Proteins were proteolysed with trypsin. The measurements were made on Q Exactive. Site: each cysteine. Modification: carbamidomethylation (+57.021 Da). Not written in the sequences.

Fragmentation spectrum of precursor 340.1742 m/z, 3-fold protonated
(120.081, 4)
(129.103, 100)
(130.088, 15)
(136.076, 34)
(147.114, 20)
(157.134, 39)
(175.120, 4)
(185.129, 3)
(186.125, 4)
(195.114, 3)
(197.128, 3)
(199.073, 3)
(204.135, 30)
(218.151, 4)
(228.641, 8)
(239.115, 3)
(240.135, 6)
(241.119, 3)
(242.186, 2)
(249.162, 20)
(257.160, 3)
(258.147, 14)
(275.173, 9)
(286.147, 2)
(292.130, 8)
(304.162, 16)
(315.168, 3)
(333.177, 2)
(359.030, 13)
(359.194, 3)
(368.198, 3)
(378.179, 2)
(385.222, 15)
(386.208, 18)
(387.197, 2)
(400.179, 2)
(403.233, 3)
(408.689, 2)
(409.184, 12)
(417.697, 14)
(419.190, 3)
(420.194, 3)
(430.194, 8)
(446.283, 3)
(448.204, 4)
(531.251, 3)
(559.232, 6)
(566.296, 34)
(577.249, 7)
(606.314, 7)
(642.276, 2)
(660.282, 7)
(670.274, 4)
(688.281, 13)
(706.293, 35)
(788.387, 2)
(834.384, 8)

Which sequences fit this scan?
  AIKEES(+27.99)EGK (90%)

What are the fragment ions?
y1-18 = 129.103, y1-17 = 130.088, y1 = 147.114, a2 = 157.134, b2 = 185.129, y2-18 = 186.125, y2 = 204.135, y3-18 = 315.168, y3 = 333.177, y7-18^2 = 408.689, y7-17^2 = 409.184, y7^2 = 417.697, y4-18 = 430.194, y4 = 448.204, y5-18 = 559.232, y5 = 577.249, y6-18 = 688.281, y6 = 706.293, y7 = 834.384

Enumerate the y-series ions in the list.
y1, y2, y3, y4, y5, y6 and y7.